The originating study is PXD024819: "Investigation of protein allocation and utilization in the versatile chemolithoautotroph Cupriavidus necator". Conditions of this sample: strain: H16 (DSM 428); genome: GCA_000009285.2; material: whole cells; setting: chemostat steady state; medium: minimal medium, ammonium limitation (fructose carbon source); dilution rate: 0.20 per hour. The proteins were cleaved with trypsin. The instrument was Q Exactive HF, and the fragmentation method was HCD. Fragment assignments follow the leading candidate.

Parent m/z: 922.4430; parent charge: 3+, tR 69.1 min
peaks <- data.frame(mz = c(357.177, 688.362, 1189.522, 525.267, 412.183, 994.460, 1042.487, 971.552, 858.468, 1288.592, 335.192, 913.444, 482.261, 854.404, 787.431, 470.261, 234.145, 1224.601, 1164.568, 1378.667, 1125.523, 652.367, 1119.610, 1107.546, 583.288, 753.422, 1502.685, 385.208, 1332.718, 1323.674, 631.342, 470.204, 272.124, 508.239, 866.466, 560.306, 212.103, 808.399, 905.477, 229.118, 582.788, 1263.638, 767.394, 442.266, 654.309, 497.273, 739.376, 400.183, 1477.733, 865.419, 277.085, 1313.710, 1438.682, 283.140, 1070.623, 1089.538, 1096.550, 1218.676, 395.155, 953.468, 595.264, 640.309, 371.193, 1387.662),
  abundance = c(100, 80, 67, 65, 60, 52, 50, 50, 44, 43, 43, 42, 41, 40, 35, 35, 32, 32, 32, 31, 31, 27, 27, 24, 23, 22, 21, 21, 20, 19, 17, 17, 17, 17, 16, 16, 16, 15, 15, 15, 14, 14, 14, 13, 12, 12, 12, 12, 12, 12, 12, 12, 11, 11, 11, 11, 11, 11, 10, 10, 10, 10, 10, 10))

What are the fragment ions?
b2	212.103
y2	234.145
internal-GVD	272.124
internal-M[Oxidation]E	277.085
b3	283.140
y3	335.192
internal-GVDV	371.193
internal-LGVD	385.208
b4-NH3	395.155
b4	412.183
internal-PWGE	470.204
y4	482.261
a5	497.273
b5-NH3	508.239
b5	525.267
internal-PWGEL	583.288
y10(2+)	595.264
internal-PWGELG	640.309
y6	652.367
b7	808.399
b8	865.419
y8	913.444
b9	994.460
y9	1042.487
b10-H2O	1089.538
b10	1107.546
y10-CH4SO	1125.523
b11	1164.568
y10	1189.522
y11-CH4SO	1224.601
b12	1263.638
y11	1288.592
b13	1378.667
y12	1387.662
y13-CH4SO	1438.682
b14	1477.733
y13	1502.685

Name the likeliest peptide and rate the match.
NPAELPWGELGVDVVM[Oxidation]EC[Carbamidomethyl]TGLFTSK
Reliability: 99%
Other candidates: none close
Probably mixed in: VEQIPADIGAEITLDQVLAVGAGDQIK, 3+, precursor 921.83. Ions: b2 229.118, b3 357.177, b4 470.261, y5 560.306, y6 631.342, y7 688.362, y8 787.431, y9 858.468, b8 866.466, y10 971.552, y11 1070.623, y13 1313.710